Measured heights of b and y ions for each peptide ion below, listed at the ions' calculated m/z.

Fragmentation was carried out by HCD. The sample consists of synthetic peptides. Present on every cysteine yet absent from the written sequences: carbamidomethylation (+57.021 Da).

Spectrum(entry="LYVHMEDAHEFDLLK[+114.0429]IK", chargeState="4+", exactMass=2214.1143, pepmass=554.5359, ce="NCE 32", mz_array=[147.113, 260.197, 277.155, 502.335, 513.282, 548.748, 613.269, 613.973, 615.419, 628.854, 644.323, 646.996, 664.372, 701.351, 728.503, 744.317, 800.859, 843.530, 851.927, 888.392, 920.457, 959.429, 990.598, 1119.641], intensity_array=[22, 22, 17, 68, 6, 12, 22, 23, 23, 4, 4, 7, 8, 15, 10, 100, 13, 8, 16, 6, 11, 6, 13, 11], label=["y1", "y2", "b2", "y3", "b4", "b9++", "b10++", "y14+++", "y4", "y9++", "b5", "y15+++", "y10++", "y16+++", "y5", "b12++", "b13++", "y6", "y13++", "b7", "y14++", "b8", "y7", "y8"])

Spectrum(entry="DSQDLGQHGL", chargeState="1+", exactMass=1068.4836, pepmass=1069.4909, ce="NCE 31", mz_array=[326.182, 446.152, 454.241, 511.262, 559.236, 616.257, 624.346, 739.373, 881.375, 938.396, 954.464], intensity_array=[100, 16, 9, 27, 17, 10, 31, 12, 32, 12, 13], label=["y3", "b4", "y4", "y5", "b5", "b6", "y6", "y7", "b8", "b9", "y9"])

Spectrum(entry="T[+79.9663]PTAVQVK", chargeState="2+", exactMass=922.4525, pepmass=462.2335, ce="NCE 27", mz_array=[147.113, 246.181, 279.074, 371.727, 374.240, 473.308, 544.345, 645.393, 742.446], intensity_array=[72, 36, 16, 66, 36, 100, 76, 76, 69], label=["y1", "y2", "b2", "y7++", "y3", "y4", "y5", "y6", "y7"])

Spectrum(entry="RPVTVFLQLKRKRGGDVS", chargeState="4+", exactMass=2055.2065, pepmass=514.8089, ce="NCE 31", mz_array=[106.050, 205.118, 227.642, 254.161, 350.711, 353.230, 407.253, 415.246, 452.941, 454.277, 501.794, 501.963, 534.986, 553.346, 558.336, 618.039, 622.365, 651.062, 678.907, 700.414, 718.384, 752.441, 801.976, 813.498, 852.499], intensity_array=[35, 2, 3, 7, 3, 16, 2, 1, 4, 57, 4, 23, 5, 55, 16, 100, 67, 55, 75, 31, 2, 96, 15, 3, 4], label=["y1", "y2", "b4++", "b2", "b6++", "b3", "b7++", "y11+++", "y12+++", "b4", "y9++", "y13+++", "y14+++", "b5", "y10++", "b16+++", "y11++", "b17+++", "y12++", "b6", "y7", "y13++", "y14++", "b7", "y15++"])

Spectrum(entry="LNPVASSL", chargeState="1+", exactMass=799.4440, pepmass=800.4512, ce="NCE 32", mz_array=[219.134, 228.134, 306.166, 325.187, 377.203, 495.293, 573.324, 582.325, 669.357], intensity_array=[11, 94, 4, 45, 9, 20, 100, 11, 4], label=["y2", "b2", "y3", "b3", "y4", "b5", "y6", "b6", "b7"])

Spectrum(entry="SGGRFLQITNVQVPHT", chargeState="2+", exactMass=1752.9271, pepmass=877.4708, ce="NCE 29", mz_array=[257.124, 354.177, 358.183, 453.246, 480.767, 537.788, 581.304, 587.322, 618.336, 651.352, 700.886, 746.394, 817.942, 859.478, 960.526, 1074.569, 1173.637, 1301.696, 1400.765], intensity_array=[18, 100, 2, 7, 2, 5, 2, 13, 3, 5, 7, 7, 12, 10, 3, 8, 12, 20, 78], label=["y2", "y3", "b4", "y4", "b9++", "b10++", "y5", "b11++", "b6", "b12++", "b13++", "b7", "b15++", "b8", "b9", "b10", "b11", "b12", "b13"])

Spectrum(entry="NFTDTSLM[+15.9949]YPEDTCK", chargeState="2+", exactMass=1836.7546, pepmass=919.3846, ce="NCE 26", mz_array=[147.113, 262.119, 307.143, 363.166, 408.191, 478.193, 523.218, 579.241, 652.261, 666.273, 680.792, 738.305, 749.313, 779.357, 788.829, 862.363, 912.377, 926.392, 1059.412, 1089.456, 1172.496, 1259.528, 1360.576, 1430.578, 1475.603, 1576.651], intensity_array=[2, 39, 9, 11, 12, 9, 11, 8, 4, 4, 2, 1, 100, 5, 6, 4, 54, 7, 40, 5, 23, 33, 21, 1, 25, 24], label=["y1", "b2", "y2", "b3", "y3", "b4", "y4", "b5", "y5", "b6", "y11++", "y12++", "y6", "b7", "y13++", "y14++", "y7", "b8", "y8", "b9", "y9", "y10", "y11", "b12", "y12", "y13"])